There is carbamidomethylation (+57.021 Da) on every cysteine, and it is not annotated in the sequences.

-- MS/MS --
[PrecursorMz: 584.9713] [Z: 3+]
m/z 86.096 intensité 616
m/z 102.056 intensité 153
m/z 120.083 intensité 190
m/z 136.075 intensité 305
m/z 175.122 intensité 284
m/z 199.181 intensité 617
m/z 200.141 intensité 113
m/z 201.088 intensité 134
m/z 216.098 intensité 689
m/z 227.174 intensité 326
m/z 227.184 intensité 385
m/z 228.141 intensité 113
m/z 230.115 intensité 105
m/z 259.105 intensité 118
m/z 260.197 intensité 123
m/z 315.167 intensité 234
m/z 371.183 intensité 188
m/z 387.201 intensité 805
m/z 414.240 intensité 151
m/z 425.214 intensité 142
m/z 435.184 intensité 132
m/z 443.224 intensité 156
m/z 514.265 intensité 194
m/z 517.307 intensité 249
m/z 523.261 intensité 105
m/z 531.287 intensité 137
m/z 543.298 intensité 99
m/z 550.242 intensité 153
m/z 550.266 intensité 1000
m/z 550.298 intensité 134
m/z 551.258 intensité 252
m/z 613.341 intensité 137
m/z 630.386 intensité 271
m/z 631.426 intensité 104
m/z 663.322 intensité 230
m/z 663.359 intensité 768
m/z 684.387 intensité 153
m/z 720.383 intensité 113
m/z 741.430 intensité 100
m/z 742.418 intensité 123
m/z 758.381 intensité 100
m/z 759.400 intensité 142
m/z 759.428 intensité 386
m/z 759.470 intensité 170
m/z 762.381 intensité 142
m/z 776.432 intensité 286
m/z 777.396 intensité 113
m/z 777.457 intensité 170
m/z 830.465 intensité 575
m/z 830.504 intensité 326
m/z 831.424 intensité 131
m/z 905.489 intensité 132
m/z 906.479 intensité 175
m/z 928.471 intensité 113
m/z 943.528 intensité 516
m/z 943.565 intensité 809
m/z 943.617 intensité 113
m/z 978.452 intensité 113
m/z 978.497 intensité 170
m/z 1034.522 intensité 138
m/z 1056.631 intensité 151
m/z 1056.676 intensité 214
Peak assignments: 86.096 is imm(L/I), 102.056 is imm(E), 120.083 is imm(F), 136.075 is imm(Y), 175.122 is y1+, 216.098 is b2+, 315.167 is b3+, 387.201 is y3+, 414.240 is b4+, 543.298 is b5-H2O+, 550.266 is y4+, 663.359 is y5+, 759.400 is y6-NH3+, 776.432 is y6+, 905.489 is y7+, 1034.522 is y8+
Candidate: SQVVFSAEELIYPDR - confident
Modified residues: none | Formula: C79H121N19O26 | Bonds covered: 10 of 14 | From protein: Procollagen-lysine,2-oxoglutarate 5-dioxygenase 1 (PLOD1, Q02809) | Organism: Homo sapiens | Precursor neutral mass: 1751.892 Da | Order taken from the database: S1-Q2, F5-A7, P13-D14

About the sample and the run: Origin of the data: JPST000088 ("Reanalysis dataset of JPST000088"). Derived from Homo sapiens. Raw data were re-searched with three search engines and a combined score under target-decoy FDR control. Runs are repeated analyses of the same fibroblast line, with no experimental groups. The digest was prepared with trypsin. Which instrument? TripleTOF 5600.